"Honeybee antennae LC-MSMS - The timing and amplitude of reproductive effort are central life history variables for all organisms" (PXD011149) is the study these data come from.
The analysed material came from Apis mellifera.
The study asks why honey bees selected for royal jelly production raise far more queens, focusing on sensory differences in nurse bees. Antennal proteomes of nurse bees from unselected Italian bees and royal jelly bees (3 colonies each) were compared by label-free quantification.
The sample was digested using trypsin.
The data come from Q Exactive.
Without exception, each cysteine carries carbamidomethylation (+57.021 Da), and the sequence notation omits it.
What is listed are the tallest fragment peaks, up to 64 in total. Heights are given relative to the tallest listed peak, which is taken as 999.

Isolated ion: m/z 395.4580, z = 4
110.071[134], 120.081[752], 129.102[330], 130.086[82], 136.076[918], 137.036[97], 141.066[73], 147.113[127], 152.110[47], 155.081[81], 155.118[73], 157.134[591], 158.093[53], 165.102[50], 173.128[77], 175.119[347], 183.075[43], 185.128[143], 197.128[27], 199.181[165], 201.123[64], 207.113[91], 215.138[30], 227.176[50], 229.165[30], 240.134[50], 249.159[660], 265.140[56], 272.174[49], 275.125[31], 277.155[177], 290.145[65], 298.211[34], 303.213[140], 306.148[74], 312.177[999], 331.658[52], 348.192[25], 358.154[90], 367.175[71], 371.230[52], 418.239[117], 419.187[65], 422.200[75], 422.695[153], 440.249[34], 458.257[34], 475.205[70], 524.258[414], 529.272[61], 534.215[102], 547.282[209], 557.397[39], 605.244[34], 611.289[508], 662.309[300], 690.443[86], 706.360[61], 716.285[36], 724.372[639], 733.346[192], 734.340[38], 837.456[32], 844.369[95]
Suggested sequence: IKELSFQADEDRK
Match probability: 98%
Theoretical neutral mass: 1577.8049 Da
Bond coverage: 7 of 12
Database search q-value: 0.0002
From protein: Myosin heavy chain, muscle isoform X13 (LOC409843, A0A7M7IMM0)
Protein's organism: Apis mellifera
Ion assignments: y1+ = 147.113, y2+ = 303.213, y2++ = 152.110, y3+ = 418.239, y4+ = 547.282, y5+ = 662.309, y5++ = 331.658, y6+ = 733.346, y6++ = 367.175, b3+ = 371.230, y1-H2O+ = 129.102, y1-NH3+ = 130.086, y4-H2O+ = 529.272, y4-H2O++ = 265.140, y7-NH3+ = 844.369, y7-H2O++ = 422.200, y7-NH3++ = 422.695, int. LSF = 348.192, int. KELS = 458.257, imm F = 120.081